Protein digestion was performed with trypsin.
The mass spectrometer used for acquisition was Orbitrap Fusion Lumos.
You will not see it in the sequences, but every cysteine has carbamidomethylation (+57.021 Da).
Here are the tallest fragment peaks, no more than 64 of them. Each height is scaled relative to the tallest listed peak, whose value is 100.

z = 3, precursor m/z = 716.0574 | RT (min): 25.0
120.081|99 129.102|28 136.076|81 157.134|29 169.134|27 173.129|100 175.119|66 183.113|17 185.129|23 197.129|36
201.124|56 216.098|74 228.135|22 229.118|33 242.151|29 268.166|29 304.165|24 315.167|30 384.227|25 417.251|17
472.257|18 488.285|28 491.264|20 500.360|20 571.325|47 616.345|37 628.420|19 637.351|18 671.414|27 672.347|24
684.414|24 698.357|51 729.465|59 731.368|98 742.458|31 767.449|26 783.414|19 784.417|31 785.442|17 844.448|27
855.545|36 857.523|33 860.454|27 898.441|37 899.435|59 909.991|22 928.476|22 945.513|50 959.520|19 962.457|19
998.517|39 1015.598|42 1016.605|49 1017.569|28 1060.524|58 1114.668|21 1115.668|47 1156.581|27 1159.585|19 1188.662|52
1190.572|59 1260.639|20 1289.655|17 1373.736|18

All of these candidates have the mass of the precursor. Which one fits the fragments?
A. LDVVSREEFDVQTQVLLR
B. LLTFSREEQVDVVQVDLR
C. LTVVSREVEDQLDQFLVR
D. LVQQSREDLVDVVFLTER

Select A (LDVVSREEFDVQTQVLLR).

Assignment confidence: confident, 99%
Fragment annotation: 120.08 [imm F], 175.12 [y1], 201.12 [a2], 229.12 [b2], 500.36 [y4], 628.42 [y5], 729.47 [y6], 857.52 [y7], 860.45 [y14^2], 909.99 [y15^2], 928.48 [b8], 959.52 [y16^2], 1190.57 [b10], 1289.66 [b11]